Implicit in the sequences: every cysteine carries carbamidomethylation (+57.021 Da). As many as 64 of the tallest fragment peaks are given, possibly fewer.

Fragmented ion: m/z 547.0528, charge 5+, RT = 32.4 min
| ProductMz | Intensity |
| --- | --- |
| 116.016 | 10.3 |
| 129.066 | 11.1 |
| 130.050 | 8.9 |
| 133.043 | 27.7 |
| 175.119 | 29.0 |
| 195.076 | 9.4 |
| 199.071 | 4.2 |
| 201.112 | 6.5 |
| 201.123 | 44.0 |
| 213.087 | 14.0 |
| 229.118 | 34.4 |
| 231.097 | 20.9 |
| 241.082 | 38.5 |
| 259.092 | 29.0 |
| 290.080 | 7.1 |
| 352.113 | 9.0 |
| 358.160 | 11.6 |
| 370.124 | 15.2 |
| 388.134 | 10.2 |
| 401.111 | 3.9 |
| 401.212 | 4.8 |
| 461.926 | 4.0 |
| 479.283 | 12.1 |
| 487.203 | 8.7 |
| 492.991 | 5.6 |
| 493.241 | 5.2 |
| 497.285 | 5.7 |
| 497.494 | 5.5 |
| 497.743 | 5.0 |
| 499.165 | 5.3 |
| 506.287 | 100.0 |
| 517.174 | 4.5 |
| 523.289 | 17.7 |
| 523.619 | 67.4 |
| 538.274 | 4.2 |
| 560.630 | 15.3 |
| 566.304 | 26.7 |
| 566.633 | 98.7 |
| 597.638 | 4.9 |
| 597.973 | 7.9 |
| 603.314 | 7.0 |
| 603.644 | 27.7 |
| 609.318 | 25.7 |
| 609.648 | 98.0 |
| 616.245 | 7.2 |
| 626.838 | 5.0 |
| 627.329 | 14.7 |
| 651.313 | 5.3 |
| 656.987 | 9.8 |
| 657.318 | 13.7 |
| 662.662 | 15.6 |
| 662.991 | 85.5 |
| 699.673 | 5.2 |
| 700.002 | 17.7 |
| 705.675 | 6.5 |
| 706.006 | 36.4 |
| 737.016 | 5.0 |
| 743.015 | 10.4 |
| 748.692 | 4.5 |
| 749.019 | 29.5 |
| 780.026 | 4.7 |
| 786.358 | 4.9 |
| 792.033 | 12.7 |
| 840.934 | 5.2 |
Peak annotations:
175.119 → y1 +R
401.212 → y3 +PE
201.112 → y3++
538.274 → y4 +H
523.619 → y13+++
566.633 → y14+++ +E
609.648 → y15+++ +E
662.991 → y16+++ +C
706.006 → y17+++ +E
749.019 → y18+++ +E
792.033 → y19+++ +E
229.118 → b2 +VE
358.160 → b3 +E
487.203 → b4 +E
616.245 → b5 +E
626.838 → y10-NH3++
840.934 → y14-NH3++
201.123 → a2
231.097 → internal EE-CO
241.082 → internal EE-H2O
259.092 → internal EE
290.080 → internal EC
370.124 → internal EEE-H2O
388.134 → internal EEE
517.174 → internal EEEE
133.043 → immonium C(cam)
Sequence: VEEEEECEEGQ(+0.98)IPRPRPQHPER, toss-up or VEEEEECEEGQIPRPRPQ(+0.98)HPER, long shot
Too few site-determining ions to place the modification firmly.

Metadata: The sample: organism: Glycine max; material: soybean protein isolate; extract: alkaline extraction, acid precipitation, soluble at pH 7.2, ultrafiltration 3 kDa. Digestion enzyme: trypsin. Setup: Orbitrap Exploris 480, HCD.